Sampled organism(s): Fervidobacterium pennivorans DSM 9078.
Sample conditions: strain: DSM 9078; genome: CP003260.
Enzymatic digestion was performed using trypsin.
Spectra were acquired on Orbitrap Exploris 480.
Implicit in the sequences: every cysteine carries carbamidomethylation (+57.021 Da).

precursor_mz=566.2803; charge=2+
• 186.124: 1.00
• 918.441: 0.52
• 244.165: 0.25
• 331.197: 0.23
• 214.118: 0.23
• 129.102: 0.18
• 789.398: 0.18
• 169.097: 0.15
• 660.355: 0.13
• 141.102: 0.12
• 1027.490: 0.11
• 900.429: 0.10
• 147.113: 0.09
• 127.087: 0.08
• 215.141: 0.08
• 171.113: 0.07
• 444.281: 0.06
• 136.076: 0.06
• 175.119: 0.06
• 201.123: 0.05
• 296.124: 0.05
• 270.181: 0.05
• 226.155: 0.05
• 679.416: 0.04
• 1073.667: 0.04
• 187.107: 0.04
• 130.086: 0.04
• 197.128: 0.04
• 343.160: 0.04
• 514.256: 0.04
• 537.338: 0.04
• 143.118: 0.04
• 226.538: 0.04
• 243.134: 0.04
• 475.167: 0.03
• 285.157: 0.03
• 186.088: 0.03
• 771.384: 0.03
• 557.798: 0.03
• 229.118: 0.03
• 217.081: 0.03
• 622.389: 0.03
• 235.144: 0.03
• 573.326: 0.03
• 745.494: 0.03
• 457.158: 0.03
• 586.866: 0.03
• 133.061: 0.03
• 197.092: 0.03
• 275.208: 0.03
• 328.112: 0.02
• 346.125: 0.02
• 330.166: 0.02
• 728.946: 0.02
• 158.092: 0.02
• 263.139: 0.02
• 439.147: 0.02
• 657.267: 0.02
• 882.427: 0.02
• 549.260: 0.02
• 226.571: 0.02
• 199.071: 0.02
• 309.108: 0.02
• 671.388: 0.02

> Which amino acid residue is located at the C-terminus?
K (lysine).

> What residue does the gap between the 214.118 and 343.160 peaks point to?
The gap equals 129.042 and corresponds to glutamate (E), which has a residue mass of 129.043.

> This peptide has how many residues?
It contains 10 residues.

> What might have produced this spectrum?
NVEESEISPK [0.99]

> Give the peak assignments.
147.11: y1 +K; 244.17: y2 +P; 331.20: y3 +S; 444.28: y4 +I; 573.33: y5 +E; 660.36: y6 +S; 789.40: y7 +E; 918.44: y8 +E; 214.12: b2 +NV; 343.16: b3 +E; 129.10: y1-H2O; 130.09: y1-NH3; 226.16: y2-H2O; 771.38: y7-H2O; 900.43: y8-H2O; 197.09: b2-NH3; 186.12: a2; 199.07: internal ES-H2O; 201.12: internal IS; 215.14: internal EI-CO; 217.08: internal ES; 229.12: internal VE; 243.13: internal EI; 328.11: internal EES-H2O; 330.17: internal SEI; 346.13: internal EES; 475.17: internal EESE

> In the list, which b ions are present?
b2 and b3.

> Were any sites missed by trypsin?
Missed cleavages: none.

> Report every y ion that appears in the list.
y1, y2, y3, y4, y5, y6, y7 and y8.